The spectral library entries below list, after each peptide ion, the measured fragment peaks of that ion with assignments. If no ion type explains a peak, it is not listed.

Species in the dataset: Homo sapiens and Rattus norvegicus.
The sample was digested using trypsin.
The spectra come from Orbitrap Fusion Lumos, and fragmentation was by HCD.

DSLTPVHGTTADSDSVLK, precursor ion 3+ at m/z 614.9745
129.1021: 12 y1-H2O;
130.0854: 5 y1-NH3;
147.1127: 16 y1;
173.1287: 10 internal SL-CO;
175.0712: 33 a2;
201.1230: 7 internal SL;
203.0662: 23 b2;
215.1389: 7 y4-NH3²⁺;
260.1969: 13 y2;
298.1399: 30 b3-H2O;
395.1982: 8 b8-H2O²⁺;
417.1971: 10 b4;
606.7986: 9 y12-H2O²⁺;
648.3564: 12 y6;
665.3405: 14 y13²⁺;
704.8558: 10 y14-H2O²⁺;
705.3568: 17 y14-NH3²⁺;
713.8631: 95 y14²⁺;
755.3829: 9 y15-H2O²⁺;
763.3822: 17 y7;
764.3878: 100 y15²⁺;
811.9230: 14 y16-H2O²⁺;
820.9313: 15 y16²⁺;
834.4211: 12 y8;
935.4655: 14 y9;
1093.5382: 38 y11;
1230.6002: 27 y12
How sure: near certain, 99%

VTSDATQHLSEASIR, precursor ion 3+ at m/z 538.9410
173.1282: 32 a2;
175.1189: 7 y1;
183.1129: 8 b2-H2O;
201.1230: 24 b2;
270.1448: 5 b3-H2O;
375.1521: 8 internal TSDA;
446.2720: 10 y4;
456.7482: 9 y8²⁺;
511.7731: 9 y9-H2O²⁺;
512.2664: 9 y9-NH3²⁺;
571.3033: 13 y10²⁺;
597.8143: 6 y11-H2O²⁺;
606.8214: 24 y11²⁺;
662.3464: 41 y6;
664.3347: 25 y12²⁺;
698.8447: 8 y13-H2O²⁺;
699.3460: 10 y13-H2O²⁺ isotope;
707.8506: 100 y13²⁺;
749.3690: 12 y14-H2O²⁺;
758.3747: 64 y14²⁺;
775.4304: 32 y7;
912.4897: 40 y8;
1040.5505: 8 y9;
1141.6040: 7 y10
How sure: near certain, 99%